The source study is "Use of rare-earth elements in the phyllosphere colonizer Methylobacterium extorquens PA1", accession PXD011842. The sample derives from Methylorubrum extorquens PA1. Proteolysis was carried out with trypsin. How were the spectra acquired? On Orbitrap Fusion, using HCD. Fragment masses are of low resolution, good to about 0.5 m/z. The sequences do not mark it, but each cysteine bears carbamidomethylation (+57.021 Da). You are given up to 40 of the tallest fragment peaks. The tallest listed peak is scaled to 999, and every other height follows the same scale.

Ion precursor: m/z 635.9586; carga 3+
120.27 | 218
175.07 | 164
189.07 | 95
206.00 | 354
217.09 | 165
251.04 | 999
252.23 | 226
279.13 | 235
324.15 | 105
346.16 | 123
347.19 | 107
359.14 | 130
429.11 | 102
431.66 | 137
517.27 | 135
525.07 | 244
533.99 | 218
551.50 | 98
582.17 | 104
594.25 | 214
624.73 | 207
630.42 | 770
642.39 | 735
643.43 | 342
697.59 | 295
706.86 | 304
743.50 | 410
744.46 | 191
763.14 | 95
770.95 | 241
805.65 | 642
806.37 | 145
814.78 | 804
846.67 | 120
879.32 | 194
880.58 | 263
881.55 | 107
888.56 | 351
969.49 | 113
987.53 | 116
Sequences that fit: {"MFSEETDWHTPWLAR": "very high"}
Monoisotopic mass: 1904.8516 Da; Precursor mass error: +1.3 ppm; Cleavages seen: 8 of 14; Neutral mass: 1904.854 Da
Assignments: imm(F) at 120.27; y1 at 175.07; a2 at 251.04; b2 at 279.13; y3 at 359.14; y8^2+ at 533.99; b9^2+ at 582.17; y5 at 642.39; y5 isotope at 643.43; y11-H2O^2+ at 697.59; y6 at 743.50; y6 isotope at 744.46; y12^2+ at 770.95; y13^2+ at 814.78; y7 at 880.58; y7 isotope at 881.55